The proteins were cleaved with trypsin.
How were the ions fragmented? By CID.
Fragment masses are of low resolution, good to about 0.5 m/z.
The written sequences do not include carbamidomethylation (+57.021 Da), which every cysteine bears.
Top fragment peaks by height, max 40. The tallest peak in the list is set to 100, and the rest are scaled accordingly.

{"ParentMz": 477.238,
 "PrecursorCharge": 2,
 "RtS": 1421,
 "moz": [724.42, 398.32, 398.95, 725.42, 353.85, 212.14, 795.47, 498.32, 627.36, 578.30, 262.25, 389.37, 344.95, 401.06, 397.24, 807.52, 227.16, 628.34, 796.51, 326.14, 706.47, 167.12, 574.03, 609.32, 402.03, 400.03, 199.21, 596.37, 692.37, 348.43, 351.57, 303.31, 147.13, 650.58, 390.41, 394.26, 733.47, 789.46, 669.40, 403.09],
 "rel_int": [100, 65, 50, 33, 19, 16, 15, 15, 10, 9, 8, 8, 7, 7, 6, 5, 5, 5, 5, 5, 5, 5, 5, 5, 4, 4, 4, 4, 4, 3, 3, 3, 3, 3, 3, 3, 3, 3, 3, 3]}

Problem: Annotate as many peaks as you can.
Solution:
y1	147.13
b3-H2O	212.14
y2	262.25
y6-H2O(2+)	353.85
y7(2+)	398.32
y4	498.32
y5-H2O	609.32
y5	627.36
y5 M+1	628.34
b7	692.37
y6-H2O	706.47
y6	724.42
y6 M+1	725.42
b8-H2O	789.46
y7	795.47
y7 M+1	796.51
b8	807.52

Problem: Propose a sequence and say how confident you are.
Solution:
1. ASAPEVHDK (99%)